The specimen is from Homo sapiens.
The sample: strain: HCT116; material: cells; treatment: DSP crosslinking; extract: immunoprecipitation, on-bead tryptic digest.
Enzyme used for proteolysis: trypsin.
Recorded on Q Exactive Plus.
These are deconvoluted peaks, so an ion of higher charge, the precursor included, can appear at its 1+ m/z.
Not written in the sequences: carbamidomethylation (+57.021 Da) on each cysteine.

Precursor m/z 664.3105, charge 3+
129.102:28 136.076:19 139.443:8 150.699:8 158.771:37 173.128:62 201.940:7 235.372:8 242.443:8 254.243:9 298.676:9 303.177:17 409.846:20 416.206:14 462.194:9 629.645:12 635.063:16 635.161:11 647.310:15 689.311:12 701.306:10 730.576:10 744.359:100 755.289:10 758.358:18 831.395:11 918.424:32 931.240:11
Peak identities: y2 = 303.177; y6 = 647.310; y7 = 744.359; y8 = 831.395; y8 2+ = 416.206; y9 = 918.424
Peptide call: QLLCTNEDVSSPASADQR
How sure: 90%
Other contenders: none in contention
Formula: C79H131N25O33S | Monoisotopic mass: 1989.9062 Da | Precursor mass error: +1.7 ppm | Explained intensity: 36% | Bond coverage: 5 of 17 | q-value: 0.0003 | From protein: Sideroflexin-4 (SFXN4, Q6P4A7) | Protein positions: 67-84 | Observed mass: 1989.910 Da | Residues whose order the peaks leave open: Q1-V9, A13-D16, Q17-R18